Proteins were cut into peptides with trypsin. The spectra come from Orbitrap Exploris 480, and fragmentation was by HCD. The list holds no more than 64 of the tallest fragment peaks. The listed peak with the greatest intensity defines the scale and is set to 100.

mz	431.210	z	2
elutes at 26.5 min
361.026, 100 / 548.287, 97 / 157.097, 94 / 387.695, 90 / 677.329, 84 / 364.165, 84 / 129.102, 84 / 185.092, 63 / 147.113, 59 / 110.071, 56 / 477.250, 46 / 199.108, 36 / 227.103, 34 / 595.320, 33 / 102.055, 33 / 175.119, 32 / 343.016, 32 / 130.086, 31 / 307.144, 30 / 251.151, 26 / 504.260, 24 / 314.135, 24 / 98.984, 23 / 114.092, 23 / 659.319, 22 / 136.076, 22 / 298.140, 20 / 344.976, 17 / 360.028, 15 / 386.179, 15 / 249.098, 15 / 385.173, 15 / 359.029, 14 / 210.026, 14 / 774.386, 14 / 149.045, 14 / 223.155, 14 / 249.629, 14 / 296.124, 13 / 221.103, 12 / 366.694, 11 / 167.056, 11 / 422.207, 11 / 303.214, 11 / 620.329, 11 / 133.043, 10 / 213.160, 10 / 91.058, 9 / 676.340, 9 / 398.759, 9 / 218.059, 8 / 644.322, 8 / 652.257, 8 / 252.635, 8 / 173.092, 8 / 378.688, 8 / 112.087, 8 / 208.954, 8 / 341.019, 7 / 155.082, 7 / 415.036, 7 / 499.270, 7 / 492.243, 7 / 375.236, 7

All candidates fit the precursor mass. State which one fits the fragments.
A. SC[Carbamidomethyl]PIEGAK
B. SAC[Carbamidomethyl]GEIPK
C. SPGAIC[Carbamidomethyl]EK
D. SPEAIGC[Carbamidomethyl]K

Answer: D
Matches among the b and y ions: 3 for A, 3 for B, 5 for C and 11 for D.

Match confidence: near certain, 99%
Ions assigned: 102.06 immonium E, 129.10 y1-H2O+, 130.09 y1-NH3+, 133.04 immonium C(cam), 147.11 y1+, 157.10 a2+, 185.09 b2+, 199.11 internal PE-CO, 218.06 internal GC[Carbamidomethyl], 227.10 internal PE, 296.12 b3-H2O+, 298.14 internal PEA, 307.14 y2+, 314.14 b3+, 364.17 y3+, 378.69 y7-H2O++, 385.17 b4+, 387.70 y7++, 422.21 precursor-H2O++, 477.25 y4+, 548.29 y5+, 659.32 y6-H2O+, 677.33 y6+, 774.39 y7+